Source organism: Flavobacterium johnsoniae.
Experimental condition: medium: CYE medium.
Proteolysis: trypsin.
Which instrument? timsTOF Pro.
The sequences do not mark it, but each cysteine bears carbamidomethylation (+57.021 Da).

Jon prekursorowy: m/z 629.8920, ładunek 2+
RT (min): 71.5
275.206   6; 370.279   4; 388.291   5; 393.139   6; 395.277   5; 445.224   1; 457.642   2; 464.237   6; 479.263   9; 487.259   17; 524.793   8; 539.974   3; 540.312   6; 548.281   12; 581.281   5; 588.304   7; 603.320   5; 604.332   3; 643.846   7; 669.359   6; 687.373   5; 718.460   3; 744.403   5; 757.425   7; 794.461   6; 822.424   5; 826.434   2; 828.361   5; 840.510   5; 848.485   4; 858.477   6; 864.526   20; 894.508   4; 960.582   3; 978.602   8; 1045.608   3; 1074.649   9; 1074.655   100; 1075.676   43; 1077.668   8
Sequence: AIPLFETVLKK (0.90)
Monoisotopic mass: 1257.7697 Da
Precursor error: -0.2 ppm
Intensity explained: 40%
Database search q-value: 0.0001
From protein: Tetratricopeptide repeat protein (Fjoh_1276, A5FKG7)
Protein positions: 147-157
Organism: Flavobacterium johnsoniae
Peaks accounted for: 275.206 (y2), 388.291 (y3), 864.526 (y7), 1074.655 (y9), 370.279 (y3-H2O), 960.582 (y8-NH3), 588.304 (PLFET internal), 687.373 (PLFETV internal)